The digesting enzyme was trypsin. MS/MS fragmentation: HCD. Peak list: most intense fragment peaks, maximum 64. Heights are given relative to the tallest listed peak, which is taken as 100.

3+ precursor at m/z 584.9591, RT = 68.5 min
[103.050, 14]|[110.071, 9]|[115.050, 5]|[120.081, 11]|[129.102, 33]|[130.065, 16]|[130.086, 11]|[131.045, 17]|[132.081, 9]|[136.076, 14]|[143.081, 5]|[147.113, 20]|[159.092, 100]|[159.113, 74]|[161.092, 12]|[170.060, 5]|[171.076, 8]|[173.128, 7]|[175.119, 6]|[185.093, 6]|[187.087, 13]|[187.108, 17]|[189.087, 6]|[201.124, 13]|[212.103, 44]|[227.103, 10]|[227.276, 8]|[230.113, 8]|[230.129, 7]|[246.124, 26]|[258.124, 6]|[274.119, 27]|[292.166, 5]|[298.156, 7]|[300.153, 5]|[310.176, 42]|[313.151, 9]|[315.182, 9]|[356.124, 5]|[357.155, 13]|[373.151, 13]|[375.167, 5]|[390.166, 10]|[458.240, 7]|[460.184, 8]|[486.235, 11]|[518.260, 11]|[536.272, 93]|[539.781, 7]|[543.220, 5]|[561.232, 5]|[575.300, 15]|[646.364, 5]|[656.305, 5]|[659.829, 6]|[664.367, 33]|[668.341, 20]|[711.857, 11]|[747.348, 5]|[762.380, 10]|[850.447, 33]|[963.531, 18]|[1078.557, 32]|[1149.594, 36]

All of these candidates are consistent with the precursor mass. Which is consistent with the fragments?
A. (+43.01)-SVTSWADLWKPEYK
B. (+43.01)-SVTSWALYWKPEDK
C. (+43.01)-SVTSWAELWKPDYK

A ((+43.01)-SVTSWADLWKPEYK).

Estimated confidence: very likely
Ions assigned: 103.050 a1+ | 129.102 y1-H2O+ | 130.086 y1-NH3+ | 131.045 b1+ | 136.076 immonium Y | 147.113 y1+ | 159.092 immonium W | 161.092 int TS-CO | 171.076 int TS-H2O | 173.128 int VT-CO | 189.087 int TS | 201.124 int VT | 212.103 b2-H2O+ | 227.103 int PE | 230.113 b2+ | 230.129 int WA-CO | 246.124 int SW-CO | 258.124 int WA | 274.119 int SW | 292.166 y2-H2O+ | 300.153 int ADL | 310.176 y2+ | 313.151 b3-H2O+ | 315.182 int WK | 357.155 int TSW-H2O | 373.151 int WAD | 375.167 int TSW | 390.166 int PEY | 460.184 int SWAD | 486.235 int WADL | 518.260 y4-H2O+ | 536.272 y4+ | 539.781 y8++ | 575.300 y9++ | 659.829 y10-NH3++ | 664.367 y5+ | 668.341 y10++ | 711.857 y11++ | 762.380 y12++ | 850.447 y6+ | 963.531 y7+ | 1078.557 y8+ | 1149.594 y9+